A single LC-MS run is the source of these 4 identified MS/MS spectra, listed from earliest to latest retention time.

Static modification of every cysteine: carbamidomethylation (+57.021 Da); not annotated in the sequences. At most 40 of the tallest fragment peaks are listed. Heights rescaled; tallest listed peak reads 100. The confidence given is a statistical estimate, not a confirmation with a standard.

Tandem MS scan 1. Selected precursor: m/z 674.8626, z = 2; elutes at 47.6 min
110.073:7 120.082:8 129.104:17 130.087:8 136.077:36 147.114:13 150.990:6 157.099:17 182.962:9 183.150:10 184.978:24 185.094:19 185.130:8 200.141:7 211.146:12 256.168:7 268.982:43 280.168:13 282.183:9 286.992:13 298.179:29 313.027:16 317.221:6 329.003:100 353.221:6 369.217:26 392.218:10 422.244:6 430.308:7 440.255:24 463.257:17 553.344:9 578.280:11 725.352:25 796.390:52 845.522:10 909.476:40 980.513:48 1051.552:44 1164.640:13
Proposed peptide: SPLAALAFDASGTK
Confidence: high, 99%
Other possibilities: none
Modified residues: none; Protein's organism: Homo sapiens; Observed mass: 1347.711 Da
Assignments: imm F 120.082, y1-H2O+ 129.104, y1-NH3+ 130.087, y1+ 147.114, a2+ 157.099, internal PL-CO 183.150, b2+ 185.094, internal LA 185.130, internal PL 211.146, internal LAA 256.168, b3-H2O+ 280.168, internal PLA 282.183, b3+ 298.179, internal PLAA 353.221, b4+ 369.217, y4+ 392.218, b5-H2O+ 422.244, b5+ 440.255, y5+ 463.257, b6+ 553.344, y6+ 578.280, y7+ 725.352, y8+ 796.390, y9+ 909.476, y10+ 980.513, y11+ 1051.552, y12+ 1164.640

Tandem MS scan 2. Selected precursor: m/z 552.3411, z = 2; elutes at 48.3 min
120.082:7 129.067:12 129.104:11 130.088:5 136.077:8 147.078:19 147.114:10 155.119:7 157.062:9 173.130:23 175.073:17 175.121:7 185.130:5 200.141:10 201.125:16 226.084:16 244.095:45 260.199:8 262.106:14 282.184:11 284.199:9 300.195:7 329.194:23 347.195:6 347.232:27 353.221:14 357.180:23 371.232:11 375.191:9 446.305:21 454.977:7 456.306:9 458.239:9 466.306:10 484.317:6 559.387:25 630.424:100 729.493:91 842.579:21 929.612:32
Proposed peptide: SSSLVAIVSLK
Confidence: high, 99%
Other possibilities: none
Modified residues: none; Protein's organism: Homo sapiens; Observed mass: 1102.668 Da
Assignments: y1-H2O+ 129.104, y1-NH3+ 130.088, a2+ 147.078, y1+ 147.114, b2-H2O+ 157.062, internal SL-CO 173.130, b2+ 175.073, internal AI 185.130, internal SL 201.125, b3-H2O+ 244.095, y2+ 260.199, b3+ 262.106, internal SLV-H2O 282.184, internal LVA 284.199, internal SLV 300.195, a4+ 347.195, y3+ 347.232, b4-H2O+ 357.180, internal SLVA 371.232, b4+ 375.191, y4+ 446.305, y9-H2O++ 456.306, y5+ 559.387, y6+ 630.424, y7+ 729.493, y8+ 842.579, y9+ 929.612

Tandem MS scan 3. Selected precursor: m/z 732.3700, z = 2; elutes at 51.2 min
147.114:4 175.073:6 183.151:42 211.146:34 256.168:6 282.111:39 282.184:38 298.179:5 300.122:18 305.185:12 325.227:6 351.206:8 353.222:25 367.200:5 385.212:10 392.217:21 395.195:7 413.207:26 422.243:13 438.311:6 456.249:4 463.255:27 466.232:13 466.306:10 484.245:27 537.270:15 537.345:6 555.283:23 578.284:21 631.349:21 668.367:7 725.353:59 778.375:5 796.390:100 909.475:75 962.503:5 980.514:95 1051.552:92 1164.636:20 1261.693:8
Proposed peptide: DSPLAALAFDASGTK
Confidence: fairly high, 90%
Other possibilities: none
Modified residues: none; Protein's organism: Homo sapiens; Observed mass: 1462.725 Da
Assignments: y1+ 147.114, a2+ 175.073, internal PL-CO 183.151, internal PL 211.146, internal LAA 256.168, b3-H2O+ 282.111, internal PLA 282.184, internal SPL 298.179, b3+ 300.122, y3+ 305.185, internal PLAA 353.222, a4+ 385.212, y4+ 392.217, b4-H2O+ 395.195, b4+ 413.207, a5+ 456.249, y5+ 463.255, b5-H2O+ 466.232, internal PLAAL 466.306, b5+ 484.245, b6-H2O+ 537.270, internal PLAALA 537.345, b6+ 555.283, y6+ 578.284, y13++ 631.349, b7+ 668.367, y7+ 725.353, y8-H2O+ 778.375, y8+ 796.390, y9+ 909.475, y10-H2O+ 962.503, y10+ 980.514, y11+ 1051.552, y12+ 1164.636, y13+ 1261.693

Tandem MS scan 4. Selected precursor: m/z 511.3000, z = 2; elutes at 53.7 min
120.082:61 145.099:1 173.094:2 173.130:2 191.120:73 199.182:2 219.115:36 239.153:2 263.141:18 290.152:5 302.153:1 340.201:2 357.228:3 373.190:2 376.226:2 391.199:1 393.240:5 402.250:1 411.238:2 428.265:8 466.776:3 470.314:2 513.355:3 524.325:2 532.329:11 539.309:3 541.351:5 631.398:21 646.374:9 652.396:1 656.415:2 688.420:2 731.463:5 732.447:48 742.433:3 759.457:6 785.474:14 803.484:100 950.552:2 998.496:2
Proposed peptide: AFATVRLPF
Confidence: high, 99%
Other possibilities: none
Modified residues: none; Protein's organism: Homo sapiens; Observed mass: 1020.585 Da
Assignments: imm F 120.082, internal AT-CO 145.099, internal AT 173.094, a2+ 191.120, b2+ 219.115, y2+ 263.141, b3+ 290.152, internal TVR 357.228, b4-H2O+ 373.190, y3+ 376.226, b4+ 391.199, y7-H2O++ 393.240, y7++ 402.250, internal ATVR 428.265, y8-H2O++ 466.776, internal TVRL 470.314, y4+ 532.329, y5+ 631.398, b6+ 646.374, a7+ 731.463, y6+ 732.447, b7-NH3+ 742.433, b7+ 759.457, y7-H2O+ 785.474, y7+ 803.484, y8+ 950.552

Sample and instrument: Derived from Homo sapiens. Ions fragmented via HCD.